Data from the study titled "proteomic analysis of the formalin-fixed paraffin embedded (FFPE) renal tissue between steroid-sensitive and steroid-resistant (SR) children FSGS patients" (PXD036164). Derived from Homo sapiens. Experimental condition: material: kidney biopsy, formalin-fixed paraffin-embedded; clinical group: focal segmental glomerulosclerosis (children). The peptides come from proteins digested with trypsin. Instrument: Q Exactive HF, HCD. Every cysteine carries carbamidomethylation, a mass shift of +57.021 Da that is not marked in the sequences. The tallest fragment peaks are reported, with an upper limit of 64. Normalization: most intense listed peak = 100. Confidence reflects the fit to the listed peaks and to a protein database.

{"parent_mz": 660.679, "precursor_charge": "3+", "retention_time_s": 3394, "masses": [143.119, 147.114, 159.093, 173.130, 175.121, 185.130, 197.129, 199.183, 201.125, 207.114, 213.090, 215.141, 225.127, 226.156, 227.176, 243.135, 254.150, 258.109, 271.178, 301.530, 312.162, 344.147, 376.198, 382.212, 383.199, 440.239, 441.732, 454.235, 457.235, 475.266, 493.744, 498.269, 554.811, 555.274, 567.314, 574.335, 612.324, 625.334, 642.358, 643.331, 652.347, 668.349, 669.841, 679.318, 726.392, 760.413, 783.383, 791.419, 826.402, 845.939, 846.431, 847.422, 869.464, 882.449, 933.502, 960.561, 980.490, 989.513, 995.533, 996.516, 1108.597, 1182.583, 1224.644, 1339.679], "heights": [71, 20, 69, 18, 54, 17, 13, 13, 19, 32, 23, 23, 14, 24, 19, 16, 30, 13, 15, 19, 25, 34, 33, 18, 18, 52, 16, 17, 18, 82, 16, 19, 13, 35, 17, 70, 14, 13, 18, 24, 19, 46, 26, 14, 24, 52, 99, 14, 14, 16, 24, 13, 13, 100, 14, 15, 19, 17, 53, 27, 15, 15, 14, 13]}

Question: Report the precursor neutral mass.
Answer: In daltons, 1979.015, from (m/z − 1.00728) × 3.

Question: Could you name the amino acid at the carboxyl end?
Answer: Arginine, R.

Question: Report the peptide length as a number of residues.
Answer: Residues: 16.

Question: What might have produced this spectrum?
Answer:
1. LEE[Methyl]E[Methyl]LDDLLVDLDHQR - 0.85
2. anything else - 0.15

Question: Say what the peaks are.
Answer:
882.45  y7
783.38  y6
175.12  y1
995.53  y8
440.24  y3
668.35  y5
555.27  y4
344.15  LDD internal
669.84  y11(2+)
726.39  y12(2+)
215.14  a2
498.27  y8(2+)
457.24  LDDL internal
441.73  y7(2+)
243.14  b2
1108.60  y9
225.13  b2-18
612.32  y10(2+)
554.81  y9(2+)

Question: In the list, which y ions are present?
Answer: y1, y3, y4, y5, y6, y7, y8, y9, y10, y11 and y12.